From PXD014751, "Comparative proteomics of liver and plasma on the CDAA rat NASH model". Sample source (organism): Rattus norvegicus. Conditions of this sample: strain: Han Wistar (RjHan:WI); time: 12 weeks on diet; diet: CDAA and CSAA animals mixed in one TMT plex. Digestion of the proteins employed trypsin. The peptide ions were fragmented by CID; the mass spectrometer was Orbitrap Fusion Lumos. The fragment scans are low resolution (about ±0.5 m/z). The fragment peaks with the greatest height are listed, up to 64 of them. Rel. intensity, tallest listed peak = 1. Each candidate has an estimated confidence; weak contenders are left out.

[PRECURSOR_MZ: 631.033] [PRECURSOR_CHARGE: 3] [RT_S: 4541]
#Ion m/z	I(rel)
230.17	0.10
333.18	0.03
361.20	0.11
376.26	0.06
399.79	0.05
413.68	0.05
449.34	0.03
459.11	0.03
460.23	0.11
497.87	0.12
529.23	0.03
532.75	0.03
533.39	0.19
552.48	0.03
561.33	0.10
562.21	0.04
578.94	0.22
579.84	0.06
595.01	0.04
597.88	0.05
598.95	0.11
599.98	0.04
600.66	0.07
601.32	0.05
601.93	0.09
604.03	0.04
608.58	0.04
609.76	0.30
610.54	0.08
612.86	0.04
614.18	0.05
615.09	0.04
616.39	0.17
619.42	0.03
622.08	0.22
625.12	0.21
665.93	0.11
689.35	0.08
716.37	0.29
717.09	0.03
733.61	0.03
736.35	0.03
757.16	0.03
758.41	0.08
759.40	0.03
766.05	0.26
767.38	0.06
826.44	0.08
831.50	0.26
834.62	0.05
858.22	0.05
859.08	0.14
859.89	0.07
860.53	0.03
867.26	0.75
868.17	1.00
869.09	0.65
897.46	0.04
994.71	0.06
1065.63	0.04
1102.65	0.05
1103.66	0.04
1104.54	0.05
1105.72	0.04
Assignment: (+229.16)-MVTAGHAC(+57.02)TK(+229.16)K(+229.16) (0.99)
Chemical formula: C73[13C]12H146N19[15N]3O21S2
Theoretical neutral mass: 1890.0788 Da
Share of listed intensity explained: 31%
Bond coverage: 9 of 10
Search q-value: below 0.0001
From protein: Fructose-bisphosphate aldolase (Aldob, F7FHU2)
Location: 264-274
Organism: Rattus norvegicus
Observed mass: 1890.077 Da
Annotated peaks:
mz,ion
376.26,y1
733.61,y2
834.62,y3
994.71,y4
497.87,y4++
1065.63,y5
601.93,y6++
665.93,y8++
716.37,y9++
766.05,y10++
361.20,b1
460.23,b2
561.33,b3
689.35,b5
826.44,b6
413.68,b6++
897.46,b7
449.34,b7++
529.23,b8++
758.41,b10++
333.18,a1
533.39,y5++ or a3
625.12,parent-H2O+++
562.21,b3 isotope